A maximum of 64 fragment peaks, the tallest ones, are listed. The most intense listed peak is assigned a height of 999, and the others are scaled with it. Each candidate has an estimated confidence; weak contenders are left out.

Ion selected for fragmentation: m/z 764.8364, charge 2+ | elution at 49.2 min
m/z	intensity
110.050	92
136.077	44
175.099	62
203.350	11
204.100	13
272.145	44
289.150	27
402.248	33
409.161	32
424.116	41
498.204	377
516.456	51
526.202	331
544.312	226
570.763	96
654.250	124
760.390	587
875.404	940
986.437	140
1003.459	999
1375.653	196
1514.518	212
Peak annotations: 289.150 = y2+; 402.248 = y3+; 544.312 = y5+; 760.390 = y7+; 875.404 = y8+; 1003.459 = y9+; 570.763 = y10++; 526.202 = b4+; 654.250 = b5+; 986.437 = y9-NH3+; 498.204 = a4+; 136.077 = immonium Y
Top candidate: (-17.03)-QNYHQDSEAAINR - 99%
Calculated mass: 1527.6702 Da
Precursor mass error: -7.8 ppm
Intensity explained: 84%
Backbone bonds with an ion: 7 of 12
Species: Homo sapiens
Order not shown by the fragments: Q1-Y3, S7-E8, N12-R13

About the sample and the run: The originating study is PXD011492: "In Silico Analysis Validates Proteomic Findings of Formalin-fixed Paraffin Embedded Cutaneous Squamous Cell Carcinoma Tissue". In terms of species, the sample is from Homo sapiens. Conditions of this sample: material: skin tissue, formalin-fixed paraffin-embedded, laser-capture microdissected; clinical group: normal skin. Digestion enzyme: trypsin. Instrument for these spectra: LTQ Orbitrap.